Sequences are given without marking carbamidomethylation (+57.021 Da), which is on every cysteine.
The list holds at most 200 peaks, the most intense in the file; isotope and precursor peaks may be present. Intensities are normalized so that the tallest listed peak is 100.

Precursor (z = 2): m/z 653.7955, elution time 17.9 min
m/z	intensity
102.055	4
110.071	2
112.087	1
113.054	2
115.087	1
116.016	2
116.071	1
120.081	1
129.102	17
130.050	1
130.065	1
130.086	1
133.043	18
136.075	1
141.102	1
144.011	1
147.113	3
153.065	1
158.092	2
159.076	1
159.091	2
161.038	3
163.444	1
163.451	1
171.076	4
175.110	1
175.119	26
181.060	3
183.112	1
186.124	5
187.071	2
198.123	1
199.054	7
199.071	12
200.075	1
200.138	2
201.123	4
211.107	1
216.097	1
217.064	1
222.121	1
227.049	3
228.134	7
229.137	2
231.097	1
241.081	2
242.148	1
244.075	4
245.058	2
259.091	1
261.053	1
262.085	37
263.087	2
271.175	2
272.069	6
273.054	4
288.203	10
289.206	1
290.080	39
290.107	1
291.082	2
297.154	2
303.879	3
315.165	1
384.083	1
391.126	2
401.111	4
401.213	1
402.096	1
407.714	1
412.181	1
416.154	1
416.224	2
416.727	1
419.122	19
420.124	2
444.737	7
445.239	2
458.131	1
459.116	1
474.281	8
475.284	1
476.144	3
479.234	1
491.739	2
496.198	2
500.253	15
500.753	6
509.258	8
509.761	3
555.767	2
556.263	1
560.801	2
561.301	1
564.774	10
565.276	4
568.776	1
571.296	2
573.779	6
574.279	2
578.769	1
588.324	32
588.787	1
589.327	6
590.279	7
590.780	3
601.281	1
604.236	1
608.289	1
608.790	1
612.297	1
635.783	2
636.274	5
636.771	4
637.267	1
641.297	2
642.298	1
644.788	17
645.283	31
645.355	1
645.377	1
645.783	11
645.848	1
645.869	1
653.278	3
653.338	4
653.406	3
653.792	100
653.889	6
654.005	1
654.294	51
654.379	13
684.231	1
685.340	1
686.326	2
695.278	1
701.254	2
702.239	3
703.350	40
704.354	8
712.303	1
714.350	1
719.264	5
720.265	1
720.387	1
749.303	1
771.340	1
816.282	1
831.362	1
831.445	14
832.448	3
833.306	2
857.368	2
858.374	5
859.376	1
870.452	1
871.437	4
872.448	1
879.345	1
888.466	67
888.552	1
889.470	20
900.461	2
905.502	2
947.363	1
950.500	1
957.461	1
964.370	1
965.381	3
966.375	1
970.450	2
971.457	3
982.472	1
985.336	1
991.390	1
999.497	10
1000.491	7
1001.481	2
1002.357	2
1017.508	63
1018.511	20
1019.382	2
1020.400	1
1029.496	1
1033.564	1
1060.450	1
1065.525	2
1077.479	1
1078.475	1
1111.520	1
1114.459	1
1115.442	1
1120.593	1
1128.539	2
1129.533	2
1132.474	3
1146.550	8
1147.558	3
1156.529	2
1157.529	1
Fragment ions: y1+ +R at 175.119; y2+ +I at 288.203; y3+ +W at 474.281; y4+ +N at 588.324; y5+ +D at 703.350; y6+ +K at 831.445; y6++ at 416.224; y7+ +G at 888.466; y7++ at 444.737; y8+ +E at 1017.508; y8++ at 509.258; y9+ +E at 1146.550; y9++ at 573.779; b2+ +CE at 290.080; b3+ +E at 419.122; b4+ +G at 476.144; b5+ +K at 604.236; b6+ +D at 719.264; b7+ +N at 833.306; b8+ +W at 1019.382; b9+ +I at 1132.474; y1-NH3+ at 158.092; y2-NH3+ at 271.175; y4-NH3+ at 571.296; y5-H2O+ at 685.340; y5-NH3+ at 686.326; y6-NH3++ at 407.714; y7-H2O+ at 870.452; y7-NH3+ at 871.437; y8-H2O+ at 999.497; y8-H2O++ at 500.253; y9-H2O+ at 1128.539; y9-H2O++ at 564.774; b2-H2O+ at 272.069; b3-H2O+ at 401.111; b4-H2O+ at 458.131; b6-H2O+ at 701.254; b6-NH3+ at 702.239; b7-NH3+ at 816.282; b8-NH3+ at 1002.357; b9-H2O+ at 1114.459; b9-NH3+ at 1115.442; a1+ at 133.043; a2+ at 262.085; a3+ at 391.126; a8+ at 991.390; p-H2O++ at 644.788; p-NH3++ at 645.283; p++ at 653.792; int EG-CO at 159.076; int GK at 186.124; int EG at 187.071; int EE-CO at 231.097; int EE-H2O at 241.081; int EE at 259.091; int EGK-H2O at 297.154; int EGK at 315.165; int DNW at 416.154; E immonium at 102.055; R-NH3 immonium at 112.087; W immonium at 159.091; a2+ iso1 at 263.087; y2+ iso1 at 289.206; b2+ iso1 at 291.082; y6++ iso1 at 416.727; b3+ iso1 at 420.124; y7++ iso1 at 445.239; y3+ iso1 at 475.284; y8-H2O++ iso1 at 500.753; y8++ iso1 at 509.761; y9-H2O++ iso1 at 565.276; y9++ iso1 at 574.279; y4+ iso1 at 589.327; p-NH3++ iso1 at 645.783; p++ iso1 at 654.294; y5+ iso1 at 704.354; b6+ iso1 at 720.265; y6+ iso1 at 832.448; y7-NH3+ iso1 at 872.448; y7+ iso1 at 889.470; y8+ iso1 at 1018.511; y9-H2O+ iso1 at 1129.533; y9+ iso1 at 1147.558
Peptide matches:
- CEEGKDNWIR: 0.99
Chemical formula: C54H83N17O19S; Explained intensity: 78%; Backbone bonds with an ion: 9 of 9; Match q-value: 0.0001; Neutral mass: 1305.576 Da

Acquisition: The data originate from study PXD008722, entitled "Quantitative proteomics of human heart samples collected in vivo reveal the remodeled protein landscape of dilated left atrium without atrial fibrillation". Species sampled: Homo sapiens. Sample details: material: right atrium biopsy; clinical group: mitral valve regurgitation; fraction: 12. The enzyme used for digestion was trypsin. Peptides were fragmented with HCD and the spectra were recorded on Q Exactive.